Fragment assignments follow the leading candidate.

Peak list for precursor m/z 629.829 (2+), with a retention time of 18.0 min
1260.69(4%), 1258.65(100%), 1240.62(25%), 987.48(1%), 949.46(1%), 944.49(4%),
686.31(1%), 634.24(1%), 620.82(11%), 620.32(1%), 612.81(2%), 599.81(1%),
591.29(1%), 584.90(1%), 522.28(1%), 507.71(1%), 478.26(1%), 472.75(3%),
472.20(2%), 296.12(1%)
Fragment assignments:
686.31  b(7)
620.82  precursor-H2O²⁺
1258.65  precursor
Best candidate: QANGISDELRR (prob. 0.60)
Observed mass: 1257.643 Da

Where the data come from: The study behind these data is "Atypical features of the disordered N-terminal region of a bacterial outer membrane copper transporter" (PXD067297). Sample from Caulobacter vibrioides NA1000. Experimental condition: strain: NA1000; medium: PYE. Digest: trypsin. Mass spectrometer used: timsTOF Pro.